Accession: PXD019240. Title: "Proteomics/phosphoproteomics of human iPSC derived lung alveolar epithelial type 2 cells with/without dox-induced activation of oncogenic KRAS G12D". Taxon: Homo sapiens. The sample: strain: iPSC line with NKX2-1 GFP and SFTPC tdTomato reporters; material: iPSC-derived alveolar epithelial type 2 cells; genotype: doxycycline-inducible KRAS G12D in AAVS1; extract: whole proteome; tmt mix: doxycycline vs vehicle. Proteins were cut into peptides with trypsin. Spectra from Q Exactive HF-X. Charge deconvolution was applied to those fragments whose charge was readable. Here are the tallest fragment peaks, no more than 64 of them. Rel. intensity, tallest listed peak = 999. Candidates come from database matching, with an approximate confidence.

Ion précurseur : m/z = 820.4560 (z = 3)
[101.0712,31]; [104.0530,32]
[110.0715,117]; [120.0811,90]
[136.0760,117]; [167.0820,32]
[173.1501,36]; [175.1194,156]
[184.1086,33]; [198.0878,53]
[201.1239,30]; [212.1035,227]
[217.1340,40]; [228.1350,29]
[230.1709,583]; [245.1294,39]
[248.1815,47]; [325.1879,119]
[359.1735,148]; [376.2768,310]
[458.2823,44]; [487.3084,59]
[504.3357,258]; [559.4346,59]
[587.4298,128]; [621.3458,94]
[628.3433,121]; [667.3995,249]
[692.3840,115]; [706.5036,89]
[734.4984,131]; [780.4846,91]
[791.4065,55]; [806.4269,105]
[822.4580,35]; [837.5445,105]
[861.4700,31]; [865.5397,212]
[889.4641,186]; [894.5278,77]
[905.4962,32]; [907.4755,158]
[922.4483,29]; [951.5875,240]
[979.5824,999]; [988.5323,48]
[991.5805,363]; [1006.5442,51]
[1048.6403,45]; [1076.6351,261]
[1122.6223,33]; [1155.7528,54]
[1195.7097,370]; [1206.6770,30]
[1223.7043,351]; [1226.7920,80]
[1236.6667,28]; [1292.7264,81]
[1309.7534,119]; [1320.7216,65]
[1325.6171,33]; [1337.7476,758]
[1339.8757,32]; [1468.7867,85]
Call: [+229.1629]-K[+229.1629]FMNPFNMPNLYQK[+229.1629] [99%]
Theoretical neutral mass: 2458.3474 Da
Share of listed intensity explained: 79%
Protein match: Stress-induced-phosphoprotein 1 (STIP1, P31948)
Organism: Homo sapiens
Residues whose order the peaks leave open: none
Peak identities:
101.0712 imm. Q
104.0530 imm. M
120.0811 imm. F
136.0760 imm. Y
184.1086 internal NP-CO
212.1035 internal NP
217.1340 internal PF-CO
228.1350 internal NL
230.1709 tag ion
245.1294 internal PF
325.1879 internal PNL
359.1735 internal NPF
376.2768 y1
487.3084 y2-NH3
504.3357 y2
559.4346 a1
587.4298 b1
667.3995 y3
706.5036 a2
734.4984 b2
780.4846 y4
837.5445 a3
865.5397 b3
894.5278 y5
951.5875 a4
979.5824 b4
991.5805 y6
1048.6403 a5
1076.6351 b5
1122.6223 y7
1195.7097 a6
1206.6770 b6-NH3
1223.7043 b6
1236.6667 y8
1309.7534 a7
1320.7216 b7-NH3
1337.7476 b7
1468.7867 b8